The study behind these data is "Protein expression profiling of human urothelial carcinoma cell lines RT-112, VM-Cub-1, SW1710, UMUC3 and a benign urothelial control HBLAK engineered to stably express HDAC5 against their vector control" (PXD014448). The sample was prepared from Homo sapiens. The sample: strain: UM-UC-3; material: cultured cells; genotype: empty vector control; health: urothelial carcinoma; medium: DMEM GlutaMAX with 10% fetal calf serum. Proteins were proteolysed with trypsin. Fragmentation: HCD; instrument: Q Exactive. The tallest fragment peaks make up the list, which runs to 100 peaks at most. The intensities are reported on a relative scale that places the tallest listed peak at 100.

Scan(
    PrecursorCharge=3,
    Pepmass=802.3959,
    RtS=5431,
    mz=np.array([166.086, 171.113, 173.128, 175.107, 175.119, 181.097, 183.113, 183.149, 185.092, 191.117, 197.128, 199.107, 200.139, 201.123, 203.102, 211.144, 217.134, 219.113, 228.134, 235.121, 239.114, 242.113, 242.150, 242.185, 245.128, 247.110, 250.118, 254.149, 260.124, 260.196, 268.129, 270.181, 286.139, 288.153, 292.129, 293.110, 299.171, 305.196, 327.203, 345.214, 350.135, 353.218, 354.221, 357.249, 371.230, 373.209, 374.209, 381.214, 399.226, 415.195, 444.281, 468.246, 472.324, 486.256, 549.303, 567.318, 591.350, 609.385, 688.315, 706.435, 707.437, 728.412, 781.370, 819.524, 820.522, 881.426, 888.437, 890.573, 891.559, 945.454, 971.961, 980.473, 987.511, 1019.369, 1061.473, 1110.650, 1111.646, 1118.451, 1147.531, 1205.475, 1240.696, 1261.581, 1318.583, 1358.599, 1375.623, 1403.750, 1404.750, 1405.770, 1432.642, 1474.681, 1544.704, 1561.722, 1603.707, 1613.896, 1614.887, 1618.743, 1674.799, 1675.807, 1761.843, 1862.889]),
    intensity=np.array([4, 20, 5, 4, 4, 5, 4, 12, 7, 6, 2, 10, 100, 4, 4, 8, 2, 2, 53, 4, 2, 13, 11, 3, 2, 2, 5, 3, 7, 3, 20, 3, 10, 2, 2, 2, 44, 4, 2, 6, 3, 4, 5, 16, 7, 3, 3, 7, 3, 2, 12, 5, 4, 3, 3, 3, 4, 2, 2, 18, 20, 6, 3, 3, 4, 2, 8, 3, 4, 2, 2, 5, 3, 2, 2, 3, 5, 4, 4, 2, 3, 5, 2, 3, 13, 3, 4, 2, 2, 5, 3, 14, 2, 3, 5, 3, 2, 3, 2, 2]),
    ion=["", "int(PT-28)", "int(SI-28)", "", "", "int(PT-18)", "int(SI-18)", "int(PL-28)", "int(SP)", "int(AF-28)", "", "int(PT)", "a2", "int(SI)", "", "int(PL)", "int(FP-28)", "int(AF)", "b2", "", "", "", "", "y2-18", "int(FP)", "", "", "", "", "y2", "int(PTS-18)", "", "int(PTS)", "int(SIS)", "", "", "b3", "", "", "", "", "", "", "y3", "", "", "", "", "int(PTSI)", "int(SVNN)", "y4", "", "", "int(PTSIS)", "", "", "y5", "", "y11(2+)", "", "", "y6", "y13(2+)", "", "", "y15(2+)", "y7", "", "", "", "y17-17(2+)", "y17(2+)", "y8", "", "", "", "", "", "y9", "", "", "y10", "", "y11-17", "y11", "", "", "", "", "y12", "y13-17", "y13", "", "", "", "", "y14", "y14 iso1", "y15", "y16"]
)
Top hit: (cam)-GIAFPTSISVNNC(cam)VC(cam)HFSPLK, 70%
Precursor neutral mass: 2404.166 Da